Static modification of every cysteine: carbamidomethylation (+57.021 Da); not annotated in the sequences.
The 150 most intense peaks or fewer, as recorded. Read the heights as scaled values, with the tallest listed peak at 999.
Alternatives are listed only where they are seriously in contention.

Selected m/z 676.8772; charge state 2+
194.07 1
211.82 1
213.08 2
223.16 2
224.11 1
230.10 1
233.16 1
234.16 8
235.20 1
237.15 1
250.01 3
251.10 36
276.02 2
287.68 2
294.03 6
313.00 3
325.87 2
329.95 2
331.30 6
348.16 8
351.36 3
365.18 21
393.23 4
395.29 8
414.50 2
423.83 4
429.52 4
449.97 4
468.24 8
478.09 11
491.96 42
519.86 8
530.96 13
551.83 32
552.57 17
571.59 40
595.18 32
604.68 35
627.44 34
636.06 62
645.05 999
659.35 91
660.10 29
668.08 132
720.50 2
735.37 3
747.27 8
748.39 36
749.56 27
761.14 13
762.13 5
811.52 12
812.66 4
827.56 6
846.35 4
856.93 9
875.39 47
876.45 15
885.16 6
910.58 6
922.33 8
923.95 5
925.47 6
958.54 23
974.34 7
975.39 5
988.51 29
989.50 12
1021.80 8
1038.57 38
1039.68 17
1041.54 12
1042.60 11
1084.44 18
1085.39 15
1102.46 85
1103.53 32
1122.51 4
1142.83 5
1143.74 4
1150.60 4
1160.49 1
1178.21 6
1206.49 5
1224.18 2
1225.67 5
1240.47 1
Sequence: LHNINRPLTM(ox)K (0.99)
Monoisotopic mass: 1351.7394 Da | Explained intensity: 22% | Bond coverage: 5 of 10 | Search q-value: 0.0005 | Organism: Homo sapiens
Fragment assignments: 251.10 b2, 365.18 b3, 551.83 y9^2+, 668.08 precursor-18^2+, 748.39 b6, 875.39 y7, 876.45 y7 iso1, 958.54 b8, 988.51 y8, 989.50 y8 iso1, 1102.46 y9, 1103.53 y9 iso1

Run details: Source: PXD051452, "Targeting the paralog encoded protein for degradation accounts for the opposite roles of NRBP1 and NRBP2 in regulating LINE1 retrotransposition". The sample was prepared from Homo sapiens. The sample: strain: MCF-7; material: cells; extract: immunoprecipitate, in-gel trypsin digest. Protease: trypsin. Fragment m/z values are accurate only to about 0.5.